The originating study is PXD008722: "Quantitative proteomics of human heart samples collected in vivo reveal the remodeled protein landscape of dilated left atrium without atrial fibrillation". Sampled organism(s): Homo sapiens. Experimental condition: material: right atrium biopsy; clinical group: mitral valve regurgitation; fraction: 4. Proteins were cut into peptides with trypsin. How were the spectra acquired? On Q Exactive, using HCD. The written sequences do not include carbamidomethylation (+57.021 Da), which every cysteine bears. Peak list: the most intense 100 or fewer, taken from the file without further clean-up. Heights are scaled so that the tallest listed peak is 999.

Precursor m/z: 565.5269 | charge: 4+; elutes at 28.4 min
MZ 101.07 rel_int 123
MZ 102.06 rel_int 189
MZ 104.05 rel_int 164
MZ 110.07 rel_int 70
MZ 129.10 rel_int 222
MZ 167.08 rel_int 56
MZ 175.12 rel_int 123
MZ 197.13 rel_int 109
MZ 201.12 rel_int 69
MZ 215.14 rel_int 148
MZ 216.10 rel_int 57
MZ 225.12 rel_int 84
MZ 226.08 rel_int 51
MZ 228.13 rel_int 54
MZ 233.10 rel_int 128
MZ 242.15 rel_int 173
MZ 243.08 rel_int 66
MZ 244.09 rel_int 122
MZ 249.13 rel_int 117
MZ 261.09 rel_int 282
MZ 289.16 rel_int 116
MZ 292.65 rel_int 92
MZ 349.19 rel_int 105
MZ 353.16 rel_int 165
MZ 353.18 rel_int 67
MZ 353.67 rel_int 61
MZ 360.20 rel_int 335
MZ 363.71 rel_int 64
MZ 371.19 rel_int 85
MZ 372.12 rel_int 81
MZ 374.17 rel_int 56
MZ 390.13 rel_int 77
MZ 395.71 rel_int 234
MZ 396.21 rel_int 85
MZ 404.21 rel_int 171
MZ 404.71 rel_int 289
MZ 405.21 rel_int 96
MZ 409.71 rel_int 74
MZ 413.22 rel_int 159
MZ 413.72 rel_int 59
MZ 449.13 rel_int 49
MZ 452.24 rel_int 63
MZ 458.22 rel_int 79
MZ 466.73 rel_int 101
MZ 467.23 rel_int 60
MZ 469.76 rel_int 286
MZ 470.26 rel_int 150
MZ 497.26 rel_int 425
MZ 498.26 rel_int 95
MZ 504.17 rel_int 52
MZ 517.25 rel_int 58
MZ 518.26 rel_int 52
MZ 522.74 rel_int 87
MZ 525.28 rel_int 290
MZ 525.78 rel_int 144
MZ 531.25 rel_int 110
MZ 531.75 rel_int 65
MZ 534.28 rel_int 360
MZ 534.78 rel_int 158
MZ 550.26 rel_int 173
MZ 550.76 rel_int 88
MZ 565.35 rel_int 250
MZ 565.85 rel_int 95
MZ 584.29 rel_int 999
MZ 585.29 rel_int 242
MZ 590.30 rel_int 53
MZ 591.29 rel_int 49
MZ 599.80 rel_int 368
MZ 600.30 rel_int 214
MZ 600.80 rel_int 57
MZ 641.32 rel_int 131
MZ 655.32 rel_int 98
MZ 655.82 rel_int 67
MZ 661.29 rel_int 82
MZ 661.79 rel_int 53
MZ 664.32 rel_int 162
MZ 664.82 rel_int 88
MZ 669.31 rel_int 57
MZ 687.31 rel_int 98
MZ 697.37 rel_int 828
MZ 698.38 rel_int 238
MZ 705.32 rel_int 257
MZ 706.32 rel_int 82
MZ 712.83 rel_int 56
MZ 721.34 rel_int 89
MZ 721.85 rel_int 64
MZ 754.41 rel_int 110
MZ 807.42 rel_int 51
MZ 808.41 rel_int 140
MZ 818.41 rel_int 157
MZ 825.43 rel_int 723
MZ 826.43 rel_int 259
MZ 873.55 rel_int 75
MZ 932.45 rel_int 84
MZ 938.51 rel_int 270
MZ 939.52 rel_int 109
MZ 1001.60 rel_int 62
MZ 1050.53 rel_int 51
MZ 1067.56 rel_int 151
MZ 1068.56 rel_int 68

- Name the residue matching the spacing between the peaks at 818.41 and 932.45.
  The peaks are 114.04 apart, matching asparagine (N) with residue mass 114.04.

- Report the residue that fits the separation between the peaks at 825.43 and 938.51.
  The gap comes to 113.08. The residue that fits is leucine or isoleucine (L/I), residue mass 113.08.

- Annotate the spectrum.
  101.07 imm(Q); 102.06 imm(E); 104.05 imm(M); 110.07 imm(H); 129.10 b2++; 175.12 y1; 201.12 int(LS); 216.10 int(NE-CO); 226.08 int(NE-H2O); 228.13 int(LN); 233.10 int(EM-CO); 242.15 int(IQ); 243.08 int(EM-H2O); 244.09 int(NE); 249.13 y4++; 261.09 int(EM); 289.16 y2; 292.65 y5++; 349.19 y6++; 353.16 b6++; 353.18 int(EIQ-H2O); 353.67 b6++ 13C; 360.20 y3; 371.19 int(EIQ); 372.12 int(EME-H2O); 374.17 int(MEI); 390.13 int(EME); 404.21 y7-H2O++; 404.71 y7-NH3++; 405.21 y7-NH3++ 13C; 409.71 b7++; 413.22 y7++; 413.72 y7++ 13C; 449.13 int(M[Oxidation]EGD); 458.22 b8-NH3++; 466.73 b8++; 467.23 b8++ 13C; 469.76 y8++; 470.26 y8++ 13C; 497.26 y4; 498.26 y4 13C; 504.17 int(NEME); 522.74 b9-NH3++; 525.28 y9-H2O++; 525.78 y9-H2O++ 13C; 531.25 b9++; 531.75 b9++ 13C; 534.28 y9++; 534.78 y9++ 13C; 584.29 y5; 585.29 y5 13C; 590.30 b5; 599.80 y10++; 600.30 y10++ 13C; 600.80 y10++ 13C2; 641.32 b6-CH4SO; 655.32 y11-H2O++; 655.82 y11-H2O++ 13C; 661.29 b11++; 661.79 b11++ 13C; 664.32 y11++; 664.82 y11++ 13C; 687.31 b6-H2O; 697.37 y6; 698.38 y6 13C; 705.32 b6; 706.32 b6 13C; 712.83 y12-NH3++; 721.34 y12++; 721.85 y12++ 13C; 754.41 b7-CH4SO; 807.42 y7-H2O; 808.41 y7-NH3; 818.41 b7; 825.43 y7; 826.43 y7 13C; 932.45 b8; 938.51 y8; 939.52 y8 13C; 1050.53 y9-NH3; 1067.56 y9; 1068.56 y9 13C

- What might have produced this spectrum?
    KKM[Oxidation]EGDLNEMEIQLSHANR (confident)

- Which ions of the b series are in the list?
  b2, b5, b6, b7, b8, b9 and b11.

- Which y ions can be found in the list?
  y1, y2, y3, y4, y5, y6, y7, y8, y9, y10, y11 and y12.

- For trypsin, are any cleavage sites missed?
  Missed cleavage count: 2; located after K1 and K2.

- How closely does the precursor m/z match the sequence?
  The computed m/z is 565.5269; the error is therefore +0.1 ppm.